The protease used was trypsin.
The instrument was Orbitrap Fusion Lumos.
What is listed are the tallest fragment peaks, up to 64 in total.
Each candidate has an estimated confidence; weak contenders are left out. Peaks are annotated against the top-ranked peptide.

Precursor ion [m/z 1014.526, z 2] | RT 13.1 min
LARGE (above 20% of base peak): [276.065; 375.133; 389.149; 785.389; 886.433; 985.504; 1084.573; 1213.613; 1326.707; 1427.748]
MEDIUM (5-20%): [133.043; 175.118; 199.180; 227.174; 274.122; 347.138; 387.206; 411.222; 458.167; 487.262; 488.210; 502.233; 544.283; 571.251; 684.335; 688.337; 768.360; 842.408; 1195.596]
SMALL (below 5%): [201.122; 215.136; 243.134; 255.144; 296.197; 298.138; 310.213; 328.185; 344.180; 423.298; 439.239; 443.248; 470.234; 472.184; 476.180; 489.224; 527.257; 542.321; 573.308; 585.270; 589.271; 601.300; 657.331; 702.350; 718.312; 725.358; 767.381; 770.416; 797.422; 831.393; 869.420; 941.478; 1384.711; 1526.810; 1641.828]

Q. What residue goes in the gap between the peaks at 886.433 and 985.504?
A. Spacing 99.071 -> valine (V), residue mass 99.068.

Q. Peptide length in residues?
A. Residues: 20.

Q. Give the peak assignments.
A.
175.118 → y1 +R
487.262 → y5
544.283 → y6 +G
688.337 → y8 +GS
785.389 → y9 +P
886.433 → y10 +T
985.504 → y11 +V
1084.573 → y12 +V
1213.613 → y13 +E
1326.707 → y14 +I
1427.748 → y15 +T
1526.810 → y16 +V
1641.828 → y17 +D
227.174 → b2 +LL
387.206 → b3 +C[Carbamidomethyl]
502.233 → b4 +D
601.300 → b5 +V
702.350 → b6 +T
470.234 → y5-NH3
527.257 → y6-NH3
767.381 → y9-H2O
768.360 → y9-NH3
1195.596 → y13-H2O
684.335 → b6-H2O
797.422 → b7-H2O
199.180 → a2
573.308 → a5
201.122 → internal VT
243.134 → internal IE
274.122 → internal LC[Carbamidomethyl]
276.065 → internal C[Carbamidomethyl]D
328.185 → internal EVV
344.180 → internal TIE
375.133 → internal C[Carbamidomethyl]DV
389.149 → internal LC[Carbamidomethyl]D
443.248 → internal VTIE
476.180 → internal C[Carbamidomethyl]DVT
133.043 → immonium C(cam)

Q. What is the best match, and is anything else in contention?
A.
1) LLC[Carbamidomethyl]DVTIEVVTPGSGPGTGR 99%

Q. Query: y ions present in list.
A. y1, y5, y6, y8, y9, y10, y11, y12, y13, y14, y15, y16 and y17.

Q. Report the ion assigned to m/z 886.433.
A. The ion at m/z 886.433 is y10, corresponding to the last 10 residues (TPGSGPGTGR), charge 1+.